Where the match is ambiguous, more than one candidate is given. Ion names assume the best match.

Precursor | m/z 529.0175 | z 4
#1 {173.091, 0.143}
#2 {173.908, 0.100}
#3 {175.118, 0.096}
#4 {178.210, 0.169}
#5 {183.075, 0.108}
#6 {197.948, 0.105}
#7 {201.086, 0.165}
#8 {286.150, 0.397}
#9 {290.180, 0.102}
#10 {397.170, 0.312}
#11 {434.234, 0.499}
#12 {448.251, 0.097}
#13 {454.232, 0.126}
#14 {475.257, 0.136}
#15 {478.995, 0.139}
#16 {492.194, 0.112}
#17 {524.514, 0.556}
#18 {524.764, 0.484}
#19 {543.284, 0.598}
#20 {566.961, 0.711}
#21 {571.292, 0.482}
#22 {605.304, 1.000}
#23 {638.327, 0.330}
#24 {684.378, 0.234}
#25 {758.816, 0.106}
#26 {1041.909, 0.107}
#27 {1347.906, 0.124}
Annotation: 175.118 (y1 +R); 434.234 (y4 +ATS); 571.292 (y5 +H); 286.150 (y5++); 684.378 (y6 +L); 543.284 (y15+++); 566.961 (y16+++ +A); 605.304 (y17+++ +D); 454.232 (y17++++); 638.327 (y18+++ +V); 478.995 (y18++++); 201.086 (b2 +EA); 183.075 (b2-H2O); 397.170 (b4-H2O); 173.091 (a2); 524.514 (parent-H2O++++); 524.764 (parent-NH3++++)
Interpretation: EAVDAGDKDKASELLHATSR
Probability correct: 90%
Runners-up: nothing close
Theoretical neutral mass: 2112.0447 Da | Share of listed intensity explained: 85% | Bond coverage: 8 of 19 | Protein: Small ribosomal subunit protein bS20 (rpsT, A0R102) | Residues: 37-56

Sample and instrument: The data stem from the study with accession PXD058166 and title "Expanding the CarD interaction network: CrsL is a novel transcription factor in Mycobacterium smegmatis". The sample was taken from Mycolicibacterium smegmatis. Conditions of this sample: material: cells; genotype: ApeB-FLAG; treatment: anhydrotetracycline induction; dose: 10 ng/mL anhydrotetracycline; time: exponential phase (6 h); medium: Middlebrook 7H9 with 0.2% glycerol and 0.05% Tween 80; extract: anti-FLAG immunoprecipitation eluate. Digestion of the proteins employed trypsin. Mass spectrometer: Orbitrap Fusion Lumos. Fragmentation method: HCD.